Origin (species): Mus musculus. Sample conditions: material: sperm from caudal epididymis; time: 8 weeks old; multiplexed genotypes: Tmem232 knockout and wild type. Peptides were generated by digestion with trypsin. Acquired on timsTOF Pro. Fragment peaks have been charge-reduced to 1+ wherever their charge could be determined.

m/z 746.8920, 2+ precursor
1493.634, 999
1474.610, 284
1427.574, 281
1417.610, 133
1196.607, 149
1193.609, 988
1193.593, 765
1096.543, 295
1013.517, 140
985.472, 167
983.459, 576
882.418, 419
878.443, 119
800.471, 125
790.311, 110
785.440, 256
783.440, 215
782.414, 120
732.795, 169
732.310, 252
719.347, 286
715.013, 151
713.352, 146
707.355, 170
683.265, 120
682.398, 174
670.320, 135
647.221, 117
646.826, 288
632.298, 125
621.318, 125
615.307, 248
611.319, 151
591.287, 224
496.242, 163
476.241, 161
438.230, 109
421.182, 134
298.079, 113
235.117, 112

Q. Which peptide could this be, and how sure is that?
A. ISVPITYQGIMDR (very high, 99%)

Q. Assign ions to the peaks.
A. 421.182 y3 | 591.287 y5 | 719.347 y6 | 882.418 y7 | 983.459 y8 | 1096.543 y9 | 1193.593 y10 | 646.826 y11++

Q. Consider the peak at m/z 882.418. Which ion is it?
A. Identity of m/z 882.418: y7 - the last 7 residues (YQGIMDR), charge 1+.

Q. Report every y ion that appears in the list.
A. y3, y5, y6, y7, y8, y9, y10 and y11.

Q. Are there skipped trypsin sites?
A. None were missed.

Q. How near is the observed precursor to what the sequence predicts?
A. A theoretical m/z of 746.8951 puts the error at -4.1 ppm.